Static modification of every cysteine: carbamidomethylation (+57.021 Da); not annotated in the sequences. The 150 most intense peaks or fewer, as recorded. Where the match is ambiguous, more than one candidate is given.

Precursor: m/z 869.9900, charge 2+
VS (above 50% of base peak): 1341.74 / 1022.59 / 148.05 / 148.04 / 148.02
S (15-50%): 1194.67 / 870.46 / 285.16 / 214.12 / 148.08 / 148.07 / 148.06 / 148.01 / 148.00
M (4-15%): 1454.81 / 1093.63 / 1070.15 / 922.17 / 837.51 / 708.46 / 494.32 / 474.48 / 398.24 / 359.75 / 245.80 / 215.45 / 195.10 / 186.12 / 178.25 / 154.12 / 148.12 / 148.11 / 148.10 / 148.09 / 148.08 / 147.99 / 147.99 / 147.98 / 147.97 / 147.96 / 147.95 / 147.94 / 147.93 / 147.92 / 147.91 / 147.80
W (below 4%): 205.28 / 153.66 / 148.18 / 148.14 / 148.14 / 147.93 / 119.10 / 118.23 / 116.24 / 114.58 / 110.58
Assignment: NVAIFTAGQESPIILR(+10)
Match probability: 99%
Mods: a heavy SILAC label on R16
Error: +0.1 ppm
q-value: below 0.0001
From protein: E3 ubiquitin-protein ligase UBR5 (UBR5, O95071)
Location: 798-813
Species: Homo sapiens
Precursor neutral mass: 1737.965 Da
Peak assignments: 708.46: y6 | 837.51: y7 | 1022.59: y9 | 1093.63: y10 | 1194.67: y11 | 1341.74: y12 | 1454.81: y13 | 214.12: b2 | 285.16: b3 | 398.24: b4 | 186.12: a2

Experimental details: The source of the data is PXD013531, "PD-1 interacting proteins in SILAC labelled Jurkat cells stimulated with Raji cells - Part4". The sample analysed here came from Homo sapiens. Jurkat-PD-1-OST cells mixed with SILAC heavy (Lys8/Arg10) Raji cells plus SEE, lysed in n-dodecyl-β-maltoside, Strep-Tactin affinity purification, trypsin digestion; Orbitrap Fusion Lumos HCD data-dependent acquisition. Sample details: strain: Jurkat T cells with heavy-labelled Raji B cells; material: PD-1-OST affinity-purified complexes from cell lysate; extract: Strep-Tactin affinity purification. Enzyme: trypsin. The experiment used Orbitrap Fusion Lumos as its mass spectrometer. These are deconvoluted peaks, so an ion of higher charge, the precursor included, can appear at its 1+ m/z.